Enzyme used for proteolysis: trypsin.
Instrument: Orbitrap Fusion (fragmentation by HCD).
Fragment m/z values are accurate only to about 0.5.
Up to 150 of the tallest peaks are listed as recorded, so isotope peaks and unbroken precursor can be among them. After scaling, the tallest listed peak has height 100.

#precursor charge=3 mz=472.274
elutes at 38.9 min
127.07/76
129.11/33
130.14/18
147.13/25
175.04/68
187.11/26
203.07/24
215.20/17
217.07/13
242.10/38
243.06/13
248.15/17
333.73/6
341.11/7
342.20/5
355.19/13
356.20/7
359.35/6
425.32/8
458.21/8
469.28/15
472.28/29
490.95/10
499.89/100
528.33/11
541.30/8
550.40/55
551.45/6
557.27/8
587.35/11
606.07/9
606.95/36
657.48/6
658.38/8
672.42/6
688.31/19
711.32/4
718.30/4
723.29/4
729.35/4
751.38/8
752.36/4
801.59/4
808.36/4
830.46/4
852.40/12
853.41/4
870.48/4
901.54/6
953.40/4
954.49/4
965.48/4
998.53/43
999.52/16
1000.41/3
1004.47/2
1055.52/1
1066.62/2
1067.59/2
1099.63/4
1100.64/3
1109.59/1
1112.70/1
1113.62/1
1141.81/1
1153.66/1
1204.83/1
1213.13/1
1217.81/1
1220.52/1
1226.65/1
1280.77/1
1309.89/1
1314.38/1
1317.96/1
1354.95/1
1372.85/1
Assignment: AMITPALREALTK
Confidence: 0.99
Close rivals: none found
Mods: none; Explained intensity: 53%; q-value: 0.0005
Matched peaks: 129.11 y1-H2O | 147.13 y1 | 175.04 a2 | 203.07 b2 | 217.07 y4(2+) | 248.15 y2 | 333.73 y9(3+) | 359.35 y6(2+) | 490.95 y9-H2O(2+) | 499.89 y9(2+) | 541.30 y10-H2O(2+) | 550.40 y10(2+) | 606.95 y11(2+) | 672.42 y12(2+) | 830.46 y7 | 901.54 y8 | 965.48 b9-H2O | 998.53 y9 | 999.52 y9 iso1 | 1099.63 y10 | 1100.64 y10 iso1